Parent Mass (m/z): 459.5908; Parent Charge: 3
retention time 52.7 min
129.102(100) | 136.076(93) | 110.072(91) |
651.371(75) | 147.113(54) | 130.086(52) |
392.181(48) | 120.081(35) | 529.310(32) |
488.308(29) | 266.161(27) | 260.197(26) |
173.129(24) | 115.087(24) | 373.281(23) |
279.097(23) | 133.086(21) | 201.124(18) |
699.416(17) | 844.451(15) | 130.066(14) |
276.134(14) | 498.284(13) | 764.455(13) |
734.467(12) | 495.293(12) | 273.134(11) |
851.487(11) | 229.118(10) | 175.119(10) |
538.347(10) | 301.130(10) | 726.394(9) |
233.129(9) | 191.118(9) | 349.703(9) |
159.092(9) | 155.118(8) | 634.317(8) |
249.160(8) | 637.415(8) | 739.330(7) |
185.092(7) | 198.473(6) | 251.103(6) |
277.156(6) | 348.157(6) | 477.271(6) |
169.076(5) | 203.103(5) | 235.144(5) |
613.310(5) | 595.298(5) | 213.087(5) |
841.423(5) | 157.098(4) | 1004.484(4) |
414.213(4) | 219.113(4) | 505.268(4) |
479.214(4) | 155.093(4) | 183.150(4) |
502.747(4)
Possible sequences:
1) HKPYSLYDLLK, 99%
Formula: C66H101N15O17
Error: +0.4 ppm
Intensity explained: 68%
From protein: Uncharacterized protein (G4V9X3)
Position in protein: 81-91
Observed mass: 1375.751 Da
Order taken from the database: H1-K2, P3-Y4
Fragment ions:
110.072,imm(H)
129.102,y1-H2O
130.086,y1-NH3
136.076,imm(Y)
147.113,y1
173.129,int(SL-CO)
201.124,int(SL)
229.118,int(DL)
249.160,int(LY-CO)
251.103,int(YS)
260.197,y2
266.161,b2
277.156,int(LY)
279.097,int(YD)
348.157,int(PYS)
373.281,y3
392.181,int(LYD)
479.214,int(SLYD)
488.308,y4
502.747,b8++
505.268,int(LYDL)
595.298,b5-H2O
613.310,b5
651.371,y5
726.394,b6
739.330,int(PYSLYD)
764.455,y6
851.487,y7
1004.484,b8

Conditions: The analysed material came from Schistosoma mansoni. Conditions of this sample: material: esophageal fragment; time: adult, 45 days after mouse infection. Protein digestion was performed with trypsin.